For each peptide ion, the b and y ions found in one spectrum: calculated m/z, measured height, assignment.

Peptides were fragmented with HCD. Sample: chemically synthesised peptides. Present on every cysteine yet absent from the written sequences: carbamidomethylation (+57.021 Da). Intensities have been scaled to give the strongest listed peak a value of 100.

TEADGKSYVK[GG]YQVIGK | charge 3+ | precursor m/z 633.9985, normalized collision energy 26
1. 147.1128 | 1 "y1"
2. 204.1343 | 8 "y2"
3. 231.0975 | 32 "b2"
4. 302.1347 | 4 "b3"
5. 317.2183 | 5 "y3"
6. 416.2867 | 3 "y4"
7. 417.1616 | 2 "b4"
8. 475.2769 | 5 "y7²⁺"
9. 524.8111 | 2 "y8²⁺"
10. 544.3453 | 4 "y5"
11. 597.2935 | 3 "b10²⁺"
12. 707.4086 | 10 "y6"
13. 713.9062 | 1 "y11²⁺"
14. 742.4170 | 13 "y12²⁺"
15. 792.3887 | 2 "b13²⁺"
16. 799.9305 | 17 "y13²⁺"
17. 835.4490 | 100 "y14²⁺"
18. 848.9307 | 2 "b14²⁺"
19. 852.3734 | 2 "b8"
20. 899.9703 | 8 "y15²⁺"
21. 949.5466 | 5 "y7"
22. 951.4418 | 3 "b9"
23. 1048.6150 | 2 "y8"
24. 1298.7103 | 2 "y10"

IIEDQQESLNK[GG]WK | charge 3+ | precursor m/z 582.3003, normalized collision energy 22
1. 147.1128 | 8 "y1"
2. 227.1754 | 30 "b2"
3. 333.1921 | 6 "y2"
4. 573.7988 | 10 "y8²⁺"
5. 599.3035 | 6 "b5"
6. 689.3729 | 15 "y4"
7. 695.3415 | 11 "y10²⁺"
8. 727.3621 | 6 "b6"
9. 759.8628 | 100 "y11²⁺"
10. 802.4570 | 9 "y5"
11. 816.4048 | 35 "y12²⁺"
12. 889.4890 | 16 "y6"
13. 943.4367 | 6 "b8"
14. 1018.5316 | 11 "y7"

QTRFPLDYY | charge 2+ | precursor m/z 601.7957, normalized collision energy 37
1. 182.0812 | 26 "y1"
2. 230.1135 | 2 "b2"
3. 315.6715 | 3 "b5²⁺"
4. 345.1445 | 10 "y2"
5. 386.2146 | 11 "b3"
6. 533.2831 | 10 "b4"
7. 630.3358 | 2 "b5"
8. 743.4199 | 8 "b6"
9. 858.4468 | 100 "b7"
10. 973.4778 | 2 "y7"
11. 1021.5101 | 4 "b8"
12. 1074.5255 | 1 "y8"

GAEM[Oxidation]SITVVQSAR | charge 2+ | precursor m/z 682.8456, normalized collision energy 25
1. 129.0659 | 4 "b2"
2. 175.1190 | 4 "y1"
3. 246.1561 | 3 "y2"
4. 258.1085 | 10 "b3"
5. 333.1881 | 14 "y3"
6. 405.1439 | 13 "b4"
7. 461.2467 | 23 "y4"
8. 492.1759 | 7 "b5"
9. 554.2950 | 9 "y10²⁺"
10. 560.3151 | 39 "y5"
11. 605.2599 | 15 "b6"
12. 618.8163 | 10 "y11²⁺"
13. 659.3835 | 26 "y6"
14. 706.3076 | 5 "b7"
15. 760.4312 | 100 "y7"
16. 805.3760 | 6 "b8"
17. 873.5153 | 24 "y8"
18. 904.4445 | 4 "b9"
19. 960.5472 | 41 "y9"
20. 1032.5031 | 2 "b10"
21. 1107.5826 | 7 "y10"
22. 1236.6252 | 1 "y11"

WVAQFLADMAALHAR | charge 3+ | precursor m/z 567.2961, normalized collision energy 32
1. 175.1190 | 10 "y1"
2. 192.1111 | 3 "y3²⁺"
3. 246.1561 | 15 "y2"
4. 248.6532 | 5 "y4²⁺"
5. 284.1717 | 7 "y5²⁺"
6. 286.1550 | 36 "b2"
7. 319.6903 | 7 "y6²⁺"
8. 357.1921 | 9 "b3"
9. 383.2150 | 38 "y3"
10. 385.2105 | 10 "y7²⁺"
11. 442.7240 | 9 "y8²⁺"
12. 478.2426 | 15 "y9²⁺"
13. 485.2507 | 4 "b4"
14. 496.2990 | 33 "y4"
15. 534.7845 | 15 "y10²⁺"
16. 608.3188 | 24 "y11²⁺"
17. 632.3191 | 10 "b5"
18. 638.3733 | 63 "y6"
19. 672.3481 | 6 "y12²⁺"
20. 707.8666 | 25 "y13²⁺"
21. 745.4032 | 3 "b6"
22. 757.4008 | 6 "y14²⁺"
23. 769.4138 | 43 "y7"
24. 816.4403 | 2 "b7"
25. 884.4407 | 67 "y8"
26. 931.4672 | 8 "b8"
27. 955.4778 | 100 "y9"
28. 1062.5077 | 1 "b9"
29. 1068.5619 | 42 "y10"
30. 1215.6302 | 37 "y11"

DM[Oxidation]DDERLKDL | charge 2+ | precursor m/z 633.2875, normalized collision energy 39
1. 132.1019 | 31 "y1"
2. 247.1288 | 34 "y2"
3. 263.0696 | 38 "b2"
4. 375.2238 | 21 "y3"
5. 378.0966 | 9 "b3"
6. 387.2294 | 10 "y6²⁺"
7. 444.7429 | 11 "y7²⁺"
8. 488.3079 | 9 "y4"
9. 502.2564 | 8 "y8²⁺"
10. 510.2267 | 9 "b8²⁺"
11. 644.4090 | 24 "y5"
12. 773.4516 | 98 "y6"
13. 778.2672 | 8 "b6"
14. 888.4785 | 67 "y7"
15. 1003.5055 | 100 "y8"

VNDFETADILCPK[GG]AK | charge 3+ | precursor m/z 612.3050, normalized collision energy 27
1. 147.1128 | 5 "y1"
2. 214.1186 | 9 "b2"
3. 218.1499 | 4 "y2"
4. 279.1739 | 7 "y4²⁺"
5. 329.1456 | 8 "b3"
6. 359.1892 | 11 "y5²⁺"
7. 415.7313 | 6 "y6²⁺"
8. 460.2878 | 4 "y3"
9. 472.2733 | 2 "y7²⁺"
10. 476.2140 | 3 "b4"
11. 557.3406 | 100 "y4"
12. 565.3054 | 1 "y9²⁺"
13. 605.2566 | 6 "b5"
14. 615.8292 | 3 "y10²⁺"
15. 680.3505 | 4 "y11²⁺"
16. 706.3043 | 4 "b6"
17. 717.3712 | 73 "y5"
18. 753.8847 | 4 "y12²⁺"
19. 777.3414 | 4 "b7"
20. 811.3981 | 5 "y13²⁺"
21. 830.4553 | 47 "y6"
22. 868.4196 | 7 "y14²⁺"
23. 892.3683 | 32 "b8"
24. 943.5394 | 9 "y7"
25. 1005.4524 | 13 "b9"
26. 1058.5663 | 15 "y8"
27. 1118.5364 | 3 "b10"
28. 1129.6034 | 8 "y9"
29. 1230.6511 | 7 "y10"

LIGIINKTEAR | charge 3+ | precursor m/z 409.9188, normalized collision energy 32
1. 175.1190 | 14 "y1"
2. 227.1754 | 15 "b2"
3. 246.1561 | 42 "y2"
4. 284.1969 | 20 "b3"
5. 302.6743 | 6 "y5²⁺"
6. 359.6957 | 28 "y6²⁺"
7. 375.1987 | 12 "y3"
8. 416.2378 | 30 "y7²⁺"
9. 472.7798 | 6 "y8²⁺"
10. 476.2463 | 59 "y4"
11. 501.2906 | 48 "y9²⁺"
12. 557.8326 | 12 "y10²⁺"
13. 604.3413 | 42 "y5"
14. 718.3842 | 100 "y6"
15. 831.4683 | 58 "y7"
16. 944.5524 | 1 "y8"
17. 1001.5738 | 3 "y9"